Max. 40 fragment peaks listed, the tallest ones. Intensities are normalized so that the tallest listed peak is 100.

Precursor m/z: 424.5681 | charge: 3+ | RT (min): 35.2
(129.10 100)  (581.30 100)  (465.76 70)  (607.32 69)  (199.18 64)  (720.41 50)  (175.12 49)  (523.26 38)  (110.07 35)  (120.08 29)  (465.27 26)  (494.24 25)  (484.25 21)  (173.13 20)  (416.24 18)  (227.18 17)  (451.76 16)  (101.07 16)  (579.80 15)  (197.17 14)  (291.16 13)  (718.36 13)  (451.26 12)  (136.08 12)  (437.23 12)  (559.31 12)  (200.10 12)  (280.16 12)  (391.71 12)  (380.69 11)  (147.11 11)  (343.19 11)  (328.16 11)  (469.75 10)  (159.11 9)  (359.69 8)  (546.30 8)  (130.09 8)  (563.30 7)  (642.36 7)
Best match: LLAQQHPPPDR (0.99)
Elemental formula: C56H90N18O16
Calculated mass: 1270.6782 Da
Cleavages seen: 6 of 10
Source protein: Protein PRRC2C (PRRC2C, Q9Y520)
Neutral mass: 1270.682 Da
Labelled peaks: 175.12 = y1, 484.25 = y4, 581.30 = y5, 291.16 = y5++, 718.36 = y6, 359.69 = y6++, 523.26 = y9++, 579.80 = y10++, 227.18 = b2, 563.30 = y5-H2O, 199.18 = a2, 328.16 = internal AQQ, 101.07 = immonium Q, 110.07 = immonium H

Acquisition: The study's record names Homo sapiens and Mus musculus. The peptides come from proteins digested with trypsin. For these measurements the instrument was Q Exactive.